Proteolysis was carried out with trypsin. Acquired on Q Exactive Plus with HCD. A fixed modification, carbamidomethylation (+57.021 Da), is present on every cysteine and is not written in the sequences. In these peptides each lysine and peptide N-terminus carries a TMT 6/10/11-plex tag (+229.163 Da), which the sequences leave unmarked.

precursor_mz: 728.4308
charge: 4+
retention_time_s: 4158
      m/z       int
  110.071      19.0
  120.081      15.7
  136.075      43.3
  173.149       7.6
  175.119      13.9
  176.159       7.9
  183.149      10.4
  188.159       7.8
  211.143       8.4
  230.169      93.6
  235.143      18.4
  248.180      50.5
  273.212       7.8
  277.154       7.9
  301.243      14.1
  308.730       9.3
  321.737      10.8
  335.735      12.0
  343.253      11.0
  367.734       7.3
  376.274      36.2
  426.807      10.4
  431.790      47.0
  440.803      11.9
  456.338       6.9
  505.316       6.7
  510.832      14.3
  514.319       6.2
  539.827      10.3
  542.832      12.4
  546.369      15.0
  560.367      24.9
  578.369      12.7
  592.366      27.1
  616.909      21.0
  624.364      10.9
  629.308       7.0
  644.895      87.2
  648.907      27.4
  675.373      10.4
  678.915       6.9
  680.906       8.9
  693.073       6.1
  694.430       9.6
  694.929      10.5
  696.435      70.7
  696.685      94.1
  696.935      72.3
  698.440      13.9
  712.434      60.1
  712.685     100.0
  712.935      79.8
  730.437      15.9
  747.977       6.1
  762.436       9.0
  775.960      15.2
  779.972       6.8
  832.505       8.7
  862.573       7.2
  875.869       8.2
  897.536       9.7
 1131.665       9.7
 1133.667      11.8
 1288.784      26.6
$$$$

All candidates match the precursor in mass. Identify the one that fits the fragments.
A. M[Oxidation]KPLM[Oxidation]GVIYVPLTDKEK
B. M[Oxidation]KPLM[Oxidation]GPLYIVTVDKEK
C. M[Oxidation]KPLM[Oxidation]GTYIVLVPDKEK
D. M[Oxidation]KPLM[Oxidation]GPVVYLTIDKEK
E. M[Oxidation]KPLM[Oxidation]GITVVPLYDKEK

Option A: M[Oxidation]KPLM[Oxidation]GVIYVPLTDKEK.

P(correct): 99%
Annotation: 136.075 -> Y immonium; 230.169 -> cleaved tag; 367.734 -> b2++; 376.274 -> y1; 431.790 -> y3++; 505.316 -> y2; 539.827 -> y5++; 624.364 -> b7++; 644.895 -> y7++; 680.906 -> b8++; 694.430 -> y8++; 694.929 -> y8++ isotope; 712.434 -> precursor-CH4SO++++; 712.685 -> precursor-CH4SO++++ isotope; 712.935 -> precursor-CH4SO++++ 2nd isotope; 762.436 -> b9++; 775.960 -> y9++; 832.505 -> y10++; 862.573 -> y3; 1288.784 -> y7